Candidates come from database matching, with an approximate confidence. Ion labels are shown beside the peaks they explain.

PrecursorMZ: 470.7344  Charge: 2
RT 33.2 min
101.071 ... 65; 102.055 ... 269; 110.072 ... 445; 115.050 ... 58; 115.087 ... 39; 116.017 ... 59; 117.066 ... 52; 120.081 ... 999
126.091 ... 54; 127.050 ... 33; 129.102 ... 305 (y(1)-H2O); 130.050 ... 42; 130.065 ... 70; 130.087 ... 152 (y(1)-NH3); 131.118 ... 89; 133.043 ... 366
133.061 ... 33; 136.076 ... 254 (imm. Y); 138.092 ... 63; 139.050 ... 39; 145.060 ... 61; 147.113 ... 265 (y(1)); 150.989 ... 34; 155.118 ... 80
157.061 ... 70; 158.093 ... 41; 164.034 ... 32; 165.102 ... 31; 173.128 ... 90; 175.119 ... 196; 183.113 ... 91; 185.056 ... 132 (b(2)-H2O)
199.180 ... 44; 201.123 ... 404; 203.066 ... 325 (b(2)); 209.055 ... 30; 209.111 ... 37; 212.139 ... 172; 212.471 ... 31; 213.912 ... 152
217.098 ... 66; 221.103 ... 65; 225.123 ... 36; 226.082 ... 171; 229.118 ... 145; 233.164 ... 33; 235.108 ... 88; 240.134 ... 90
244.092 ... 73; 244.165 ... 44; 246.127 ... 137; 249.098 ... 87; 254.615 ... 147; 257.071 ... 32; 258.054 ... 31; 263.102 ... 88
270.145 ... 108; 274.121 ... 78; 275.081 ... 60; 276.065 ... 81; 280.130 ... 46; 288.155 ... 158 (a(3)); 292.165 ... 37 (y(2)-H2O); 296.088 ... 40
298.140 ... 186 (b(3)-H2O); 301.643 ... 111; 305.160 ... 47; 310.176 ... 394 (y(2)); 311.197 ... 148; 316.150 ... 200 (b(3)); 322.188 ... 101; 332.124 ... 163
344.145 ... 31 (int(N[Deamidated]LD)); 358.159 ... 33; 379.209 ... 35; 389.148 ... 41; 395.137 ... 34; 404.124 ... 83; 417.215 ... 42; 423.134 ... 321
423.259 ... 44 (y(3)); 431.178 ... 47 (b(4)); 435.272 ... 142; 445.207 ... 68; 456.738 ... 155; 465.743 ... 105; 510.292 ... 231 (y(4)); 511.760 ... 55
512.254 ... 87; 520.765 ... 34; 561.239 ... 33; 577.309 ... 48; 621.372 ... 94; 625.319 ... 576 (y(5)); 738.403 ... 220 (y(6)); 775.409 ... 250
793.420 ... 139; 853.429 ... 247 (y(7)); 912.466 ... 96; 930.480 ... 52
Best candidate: SN[Deamidated]LDSLYK (0.99)
Elemental formula: C41H65N9O16; Precursor error: -0.7 ppm; Observed mass: 939.454 Da

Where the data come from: Sample organism: Xenopus laevis. Sample details: material: calvaria bone (frontoparietal); time: stage NF60 (metamorphic tadpole). Protease: trypsin. Fragmentation by HCD; spectra measured on Q Exactive HF-X.